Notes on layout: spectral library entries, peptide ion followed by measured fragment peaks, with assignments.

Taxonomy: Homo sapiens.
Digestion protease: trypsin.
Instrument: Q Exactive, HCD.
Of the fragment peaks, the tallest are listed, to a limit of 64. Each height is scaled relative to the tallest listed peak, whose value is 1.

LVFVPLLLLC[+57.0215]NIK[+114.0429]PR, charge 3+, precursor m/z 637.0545
110.072   0.15
120.081   0.42 <imm. F>
129.103   0.04
131.082   0.13
133.044   0.05 <imm. C(cam)>
133.086   0.07
136.076   0.05
159.077   0.07
167.093   0.03
175.119   0.09 <y(1)>
183.150   0.32
185.165   1.00 <a(2)>
189.161   0.04
195.088   0.08
197.128   0.04
199.181   0.09
211.145   0.59
213.160   0.66 <b(2)>
217.789   0.08
219.150   0.28
227.176   0.09
247.145   0.13
251.151   0.06
272.172   0.46 <y(2)>
275.081   0.04
282.120   0.09
308.020   0.63
308.172   0.07
315.208   0.08
324.229   0.52 <int. PLL>
326.030   0.48
360.229   0.25 <b(3)>
362.183   0.03
367.210   0.12
380.193   0.05
395.205   0.24
409.319   0.08
431.302   0.03
437.216   0.07
437.313   0.23 <int. PLLL>
480.294   0.13
490.279   0.04
496.253   0.05
506.237   0.08
508.290   0.26
514.311   0.27 <y(3)>
524.248   0.32
550.399   0.07 <int. PLLLL>
570.368   0.04
592.311   0.04
601.054   0.35
609.337   0.23
619.322   0.18
626.401   0.03
627.397   0.11 <y(4)>
683.450   0.05
725.935   0.08 <y(11)++>
741.438   0.17 <y(5)>
884.444   0.04 <y(6)-NH3>
901.470   0.40 <y(6)>
1014.555   0.34 <y(7)>
1127.640   0.23 <y(8)>
1240.720   0.10 <y(9)>
1450.867   0.04 <y(11)>
Chance of being right: 0.99

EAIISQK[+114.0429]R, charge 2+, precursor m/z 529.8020
110.072   0.08
111.069   0.03
115.051   0.03
127.087   0.03
129.103   0.16
130.087   0.06
133.061   0.03
134.045   0.03
141.103   0.08
147.113   0.10
153.057   0.03
155.082   0.07
157.134   0.04
158.092   0.04 <y(1)-NH3>
162.202   0.03
169.096   0.03
173.093   0.15 <a(2)>
175.119   0.29 <y(1)>
183.077   0.15 <b(2)-H2O>
189.160   0.04
199.181   0.14 <int. II-CO>
201.087   0.49 <b(2)>
201.124   0.05 <int. IS>
217.827   0.03
217.838   0.27
217.852   0.06
219.569   0.03
219.577   0.03
227.176   0.07 <int. II>
243.146   0.02
252.007   0.03
268.166   0.12
271.140   0.07
271.996   0.02
290.116   0.02
296.161   0.05 <b(3)-H2O>
302.388   0.03
302.408   0.08
314.171   0.15 <b(3)>
334.656   0.03
346.622   0.03
371.382   0.03
373.220   0.07 <y(5)++>
400.231   0.07 <y(2)-NH3>
411.040   0.09
411.073   0.04
417.256   0.07 <y(2)>
458.236   0.03 <int. SQK[+114.0429]>
463.775   0.05
465.284   0.03 <y(7)++>
545.315   0.13 <y(3)>
546.311   0.03
553.236   0.03
563.451   0.03
575.330   0.03
615.318   0.04 <y(4)-NH3>
632.349   1.00 <y(4)>
745.433   0.62 <y(5)>
774.316   0.03
817.451   0.03
842.691   0.03
858.517   0.10 <y(6)>
976.959   0.03
1038.951   0.03
Chance of being right: 0.99

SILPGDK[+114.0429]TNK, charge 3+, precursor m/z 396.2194
110.072   0.12
115.051   0.24
127.087   0.04
128.107   0.07
129.103   0.41 <y(1)-H2O>
130.087   0.20 <y(1)-NH3>
136.076   0.08
141.103   0.15
147.113   0.34 <y(1)>
155.082   0.04
157.097   0.05
157.134   0.52
167.093   0.04
169.097   0.05
173.129   0.92 <a(2)>
183.149   0.05
185.093   0.06
185.129   0.24
185.165   0.04
186.124   0.04
187.108   0.05
188.092   0.04
201.124   0.32 <b(2)>
219.354   0.11
226.119   0.04
251.671   0.08
260.197   0.07
261.156   0.05 <y(2)>
268.166   0.04 <int. LPG>
270.108   0.04 <int. PGD>
271.140   0.06
280.182   0.05
283.166   0.12
300.167   0.12
321.695   0.10
327.203   0.10
332.229   0.06
341.201   0.12
350.206   0.10
362.204   0.05 <y(3)>
369.189   0.04
378.192   0.04
389.252   0.40
391.195   0.04
401.251   0.05
408.715   0.10
435.756   0.07
437.226   0.42 <y(7)++>
439.244   0.07
446.274   1.00
467.756   0.21
502.336   0.07
512.247   0.04 <int. PGDK[+114.0429]>
559.359   0.04
568.311   0.07
604.342   0.05 <y(4)>
624.374   0.15
719.373   0.04 <y(5)>
728.326   0.04
750.419   0.05
773.452   0.10
776.387   0.08 <y(6)>
837.454   0.09
873.443   0.05 <y(7)>
Chance of being right: 0.99